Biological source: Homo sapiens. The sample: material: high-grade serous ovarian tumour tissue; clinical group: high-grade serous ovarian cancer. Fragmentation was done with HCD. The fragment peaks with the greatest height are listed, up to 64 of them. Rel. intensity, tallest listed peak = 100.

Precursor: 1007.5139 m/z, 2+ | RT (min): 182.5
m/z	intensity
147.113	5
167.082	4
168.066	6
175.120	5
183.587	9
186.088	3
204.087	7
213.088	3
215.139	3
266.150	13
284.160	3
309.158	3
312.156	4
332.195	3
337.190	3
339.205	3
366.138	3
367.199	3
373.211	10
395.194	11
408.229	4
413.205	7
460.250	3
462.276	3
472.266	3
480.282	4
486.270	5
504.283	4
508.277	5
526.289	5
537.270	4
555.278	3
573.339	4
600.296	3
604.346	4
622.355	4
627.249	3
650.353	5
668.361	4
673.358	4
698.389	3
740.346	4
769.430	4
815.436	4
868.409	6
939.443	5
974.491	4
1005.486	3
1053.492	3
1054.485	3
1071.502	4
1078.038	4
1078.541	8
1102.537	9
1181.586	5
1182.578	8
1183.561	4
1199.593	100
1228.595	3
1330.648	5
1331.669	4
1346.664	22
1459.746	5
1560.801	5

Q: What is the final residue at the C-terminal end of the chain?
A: That is lysine (K).

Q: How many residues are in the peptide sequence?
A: Residue count: 18.

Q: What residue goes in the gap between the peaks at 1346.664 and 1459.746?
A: They sit 113.082 apart, and that matches leucine or isoleucine (L/I) (residue mass 113.084).

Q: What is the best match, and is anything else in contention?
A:
- [+42.0106]-NPTVTLFPPSSEELQANK [0.99]

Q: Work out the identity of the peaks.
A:
y1	147.113
internal AN	186.088
internal TL	215.139
y3	332.195
y4	460.250
b5-H2O	537.270
b5	555.278
y5	573.339
y11^2	600.296
b6-H2O	650.353
b6	668.361
b7	815.436
y9	1005.486
b10-H2O	1078.541
y10	1102.537
y11-H2O	1181.586
y11-NH3	1182.578
y11	1199.593
y12	1346.664
y13	1459.746
y14	1560.801

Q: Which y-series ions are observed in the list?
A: y1, y3, y4, y5, y9, y10, y11, y12, y13 and y14.

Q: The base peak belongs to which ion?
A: The peak at m/z 1199.593 belongs to y11, i.e. the last 11 residues (PPSSEELQANK), charge 1+.